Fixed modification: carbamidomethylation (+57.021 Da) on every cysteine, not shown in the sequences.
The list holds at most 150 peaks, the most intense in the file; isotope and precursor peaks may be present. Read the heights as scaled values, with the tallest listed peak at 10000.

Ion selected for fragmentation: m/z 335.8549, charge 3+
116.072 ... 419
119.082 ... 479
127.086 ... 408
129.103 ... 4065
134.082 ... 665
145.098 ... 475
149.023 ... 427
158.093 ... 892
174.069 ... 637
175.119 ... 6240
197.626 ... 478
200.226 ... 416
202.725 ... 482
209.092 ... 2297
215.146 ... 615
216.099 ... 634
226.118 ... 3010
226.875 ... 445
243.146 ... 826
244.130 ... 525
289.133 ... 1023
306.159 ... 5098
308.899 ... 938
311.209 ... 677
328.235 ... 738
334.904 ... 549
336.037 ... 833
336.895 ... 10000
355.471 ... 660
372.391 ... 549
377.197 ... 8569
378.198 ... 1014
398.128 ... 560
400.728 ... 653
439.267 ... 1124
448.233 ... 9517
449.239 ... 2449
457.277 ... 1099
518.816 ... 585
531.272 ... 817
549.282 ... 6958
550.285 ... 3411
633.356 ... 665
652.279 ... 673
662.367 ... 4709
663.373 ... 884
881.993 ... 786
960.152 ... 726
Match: TNKITAAMR - 99%
Theoretical neutral mass: 1004.5437 Da
Mass error: -0.8 ppm
Organism: Homo sapiens
Observed mass: 1004.543 Da
Order taken from the database: T1-N2
Annotated peaks: 448.23 -> y4, 377.20 -> y3, 549.28 -> y5, 175.12 -> y1, 306.16 -> y2, 662.37 -> y6, 550.29 -> y5 isotope, 226.12 -> TAA-H2O internal, 449.24 -> y4 isotope, 439.27 -> b4-H2O, 457.28 -> b4, 289.13 -> y2-NH3, 378.20 -> y3 isotope, 158.09 -> y1-NH3, 663.37 -> y6 isotope, 243.15 -> NK internal, 531.27 -> y5-H2O, 216.10 -> b2, 244.13 -> TAA internal

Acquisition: Origin (species): Homo sapiens. Proteins were subjected to digestion with trypsin. Dissociation method: HCD.